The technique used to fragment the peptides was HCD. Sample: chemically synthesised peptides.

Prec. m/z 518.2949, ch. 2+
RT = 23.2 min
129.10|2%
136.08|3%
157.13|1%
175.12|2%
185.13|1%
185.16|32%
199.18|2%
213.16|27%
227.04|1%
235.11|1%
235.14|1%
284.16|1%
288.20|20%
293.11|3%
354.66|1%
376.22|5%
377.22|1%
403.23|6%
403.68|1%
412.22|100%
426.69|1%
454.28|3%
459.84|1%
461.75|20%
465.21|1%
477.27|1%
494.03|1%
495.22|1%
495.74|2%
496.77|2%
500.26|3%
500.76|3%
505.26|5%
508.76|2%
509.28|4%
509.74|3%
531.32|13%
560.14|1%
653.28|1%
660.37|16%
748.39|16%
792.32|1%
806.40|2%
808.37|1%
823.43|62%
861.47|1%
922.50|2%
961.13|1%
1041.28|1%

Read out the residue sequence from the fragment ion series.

Precursor m/z = 518.2949, charge = 2+, neutral mass = 1034.575 Da.

The y-ion series, read from the C-terminus, with a start of 19.018 (water plus a proton):
y1 175.12: +156.10 = R
y2 288.20: +113.08 = L/I
y3 403.23: +115.03 = D
y4 531.32: +128.09 = K
y5 660.37: +129.05 = E
y6 823.43: +163.06 = Y
y7 922.50: +99.07 = V
Subtract the last y ion from the whole peptide (MH+): 113.08 = L/I

b series, read from the N-terminus, starting from a proton (1.007):
b2 213.16: +212.15 = maybe L/I + V; order not shown
b3 376.22: +163.06 = Y
b4 505.26: +129.04 = E
b6 748.39: +243.13 = maybe D + K, or R + S; order not shown
b7 861.47: +113.08 = L/I
From the final b ion to the full peptide (MH+, water subtracted): 156.10 = R

Peptide matched to the spectrum: LVYEKDLR, computed mass 1034.576 Da. The mass differences alone cannot distinguish L from I.

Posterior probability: 99%
Explained peaks: 412.22 -> y6(2+) | 823.43 -> y6 | 185.16 -> a2 | 213.16 -> b2 | 461.75 -> y7(2+) | 288.20 -> y2 | 660.37 -> y5 | 748.39 -> b6 | 531.32 -> y4 | 403.23 -> y3 | 376.22 -> b3 | 505.26 -> b4 | 293.11 -> internal YE | 136.08 -> immonium Y | 922.50 -> y7 | 175.12 -> y1 | 806.40 -> y6-NH3 | 477.27 -> a4 | 861.47 -> b7